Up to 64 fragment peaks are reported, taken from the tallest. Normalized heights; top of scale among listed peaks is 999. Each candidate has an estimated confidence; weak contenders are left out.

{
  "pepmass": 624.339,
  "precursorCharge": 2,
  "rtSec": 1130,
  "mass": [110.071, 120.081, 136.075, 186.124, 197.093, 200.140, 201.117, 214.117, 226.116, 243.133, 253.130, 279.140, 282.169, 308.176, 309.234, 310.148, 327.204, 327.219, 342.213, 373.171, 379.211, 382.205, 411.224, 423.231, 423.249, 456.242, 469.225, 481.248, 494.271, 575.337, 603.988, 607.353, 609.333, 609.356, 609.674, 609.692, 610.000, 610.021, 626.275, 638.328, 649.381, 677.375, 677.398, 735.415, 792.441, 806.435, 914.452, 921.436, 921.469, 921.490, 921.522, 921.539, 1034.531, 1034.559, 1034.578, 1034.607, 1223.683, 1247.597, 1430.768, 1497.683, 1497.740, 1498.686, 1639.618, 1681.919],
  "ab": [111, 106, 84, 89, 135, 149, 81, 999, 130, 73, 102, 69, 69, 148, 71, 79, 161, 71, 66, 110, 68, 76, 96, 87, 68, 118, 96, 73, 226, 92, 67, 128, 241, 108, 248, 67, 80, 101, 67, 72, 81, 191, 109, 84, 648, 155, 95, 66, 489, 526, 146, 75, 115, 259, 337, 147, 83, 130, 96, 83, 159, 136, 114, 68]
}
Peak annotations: [(253.130, "y2"), (310.148, "y3"), (423.231, "y4"), (494.271, "y5"), (607.353, "y6"), (735.415, "y8"), (792.441, "y9"), (921.469, "y10"), (1034.559, "y11"), (214.117, "b2"), (327.204, "b3"), (456.242, "b4"), (197.093, "b2-NH3"), (921.490, "b10-NH3"), (186.124, "a2"), (243.133, "internal IE"), (110.071, "imm(H)")]
Possible identities:
1) VNIEGGAIALGHP [very strong, 99%]
Modified residues: none
Calculated monoisotopic mass: 1246.6670 Da
Share of listed intensity explained: 46%
Backbone bonds with an ion: 9 of 12
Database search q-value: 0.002
Protein match: Acetyl-CoA acetyltransferase, cytosolic (ACAT2, Q9BWD1)
Protein positions: 342-354
Observed mass: 1246.663 Da

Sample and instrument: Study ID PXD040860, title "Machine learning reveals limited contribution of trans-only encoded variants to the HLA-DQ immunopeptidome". The sample was sourced from Homo sapiens. The sample: run type: fraction series; strain: IHW09090; material: HLA-homozygous B lymphoblastoid cells; medium: RPMI with 15% fetal bovine serum and sodium pyruvate; extract: HLA-DQ-bound peptides (SPVL3 antibody affinity eluate); fraction: RP-HPLC fraction 21. Digestion: none; peptides measured without protease treatment. Acquired on TripleTOF 5600.